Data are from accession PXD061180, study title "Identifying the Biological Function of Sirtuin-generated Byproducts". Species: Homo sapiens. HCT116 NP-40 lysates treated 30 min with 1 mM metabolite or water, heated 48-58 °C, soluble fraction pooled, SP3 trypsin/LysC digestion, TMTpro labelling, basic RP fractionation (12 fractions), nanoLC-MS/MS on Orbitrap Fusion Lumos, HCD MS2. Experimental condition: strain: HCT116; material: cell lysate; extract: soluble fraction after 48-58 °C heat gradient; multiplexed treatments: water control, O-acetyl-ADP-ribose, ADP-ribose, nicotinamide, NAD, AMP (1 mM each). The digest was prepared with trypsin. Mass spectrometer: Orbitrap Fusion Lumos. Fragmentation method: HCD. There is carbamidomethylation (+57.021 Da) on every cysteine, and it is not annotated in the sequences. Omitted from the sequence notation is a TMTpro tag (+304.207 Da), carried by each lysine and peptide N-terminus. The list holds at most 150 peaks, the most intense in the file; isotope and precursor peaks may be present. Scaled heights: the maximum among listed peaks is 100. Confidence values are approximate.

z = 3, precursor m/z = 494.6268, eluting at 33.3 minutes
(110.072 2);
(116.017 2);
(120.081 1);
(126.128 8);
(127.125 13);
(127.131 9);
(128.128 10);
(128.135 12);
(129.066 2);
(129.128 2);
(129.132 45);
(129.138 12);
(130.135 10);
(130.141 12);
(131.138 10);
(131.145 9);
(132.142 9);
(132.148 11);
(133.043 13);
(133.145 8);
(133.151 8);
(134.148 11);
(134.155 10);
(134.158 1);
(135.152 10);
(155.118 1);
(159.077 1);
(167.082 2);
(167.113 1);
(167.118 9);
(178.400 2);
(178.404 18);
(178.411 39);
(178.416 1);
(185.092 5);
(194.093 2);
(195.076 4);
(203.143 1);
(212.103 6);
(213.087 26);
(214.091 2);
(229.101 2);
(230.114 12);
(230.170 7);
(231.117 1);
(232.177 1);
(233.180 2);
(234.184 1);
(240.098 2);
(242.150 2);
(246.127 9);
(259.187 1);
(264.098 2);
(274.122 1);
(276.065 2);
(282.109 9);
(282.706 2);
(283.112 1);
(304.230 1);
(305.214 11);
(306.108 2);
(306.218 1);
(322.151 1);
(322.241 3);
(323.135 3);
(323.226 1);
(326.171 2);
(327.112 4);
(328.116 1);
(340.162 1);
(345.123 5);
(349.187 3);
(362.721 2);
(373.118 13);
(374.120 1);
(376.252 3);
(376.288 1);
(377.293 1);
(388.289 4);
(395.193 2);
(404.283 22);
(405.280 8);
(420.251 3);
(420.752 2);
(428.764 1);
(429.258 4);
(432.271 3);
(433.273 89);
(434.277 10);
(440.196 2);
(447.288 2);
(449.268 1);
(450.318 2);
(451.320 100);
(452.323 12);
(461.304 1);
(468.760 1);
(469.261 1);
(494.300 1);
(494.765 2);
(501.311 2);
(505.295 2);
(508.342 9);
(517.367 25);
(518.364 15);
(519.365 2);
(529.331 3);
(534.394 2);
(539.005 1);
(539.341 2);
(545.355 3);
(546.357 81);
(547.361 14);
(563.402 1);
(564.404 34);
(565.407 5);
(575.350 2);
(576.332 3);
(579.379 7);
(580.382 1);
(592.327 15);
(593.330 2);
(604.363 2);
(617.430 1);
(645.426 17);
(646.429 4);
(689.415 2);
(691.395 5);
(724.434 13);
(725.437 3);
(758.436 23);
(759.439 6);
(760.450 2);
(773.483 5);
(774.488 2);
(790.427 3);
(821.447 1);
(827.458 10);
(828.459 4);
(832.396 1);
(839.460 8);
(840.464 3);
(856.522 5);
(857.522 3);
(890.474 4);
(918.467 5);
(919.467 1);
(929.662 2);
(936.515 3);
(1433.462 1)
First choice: QLPDCLK (confidence 99%)
Modifications: only the fixed ones; Formula: C53[13C]14H114N12[15N]4O18S; Calculated mass: 1480.8569 Da; Precursor mass error: +1.1 ppm; Explained intensity: 67%; Bonds covered: 6 of 6; Protein: Malate dehydrogenase, mitochondrial (MDH2, P40926); Peptide ends: one end was not made by the enzyme; Residues whose order the peaks leave open: none
Fragment annotation:
ion	m/z
reporter	126.128
reporter	127.125
reporter	127.131
reporter	128.128
reporter	128.135
reporter	129.128
reporter	129.132
reporter	129.138
reporter	130.135
reporter	130.141
reporter	131.138
reporter	131.145
reporter	132.142
reporter	132.148
Imm-C(cam)	133.043
reporter	133.145
reporter	133.151
reporter	134.148
reporter	134.155
reporter	134.158
reporter	135.152
internal PD-CO	185.092
internal PD	213.087
internal PD+i	214.091
internal CL-CO	246.127
internal CL	274.122
internal DC	276.065
y2²⁺	282.706
whole tag	305.214
whole tag+i	306.218
internal LPD	326.171
y3²⁺	362.721
internal PDC	373.118
internal PDC+i	374.120
a1	405.280
b1	433.273
b1+i	434.277
y1	451.320
y1+i	452.323
y5²⁺	468.760
y5²⁺+i	469.261
a2	518.364
a2+i	519.365
b2-NH3	529.331
b2	546.357
b2+i	547.361
y2	564.404
y2+i	565.407
y3	724.434
y3+i	725.437
b4	758.436
b4+i	759.439
y4-H2O	821.447
y4	839.460
y4+i	840.464
a5	890.474
b5	918.467
b5+i	919.467
y5	936.515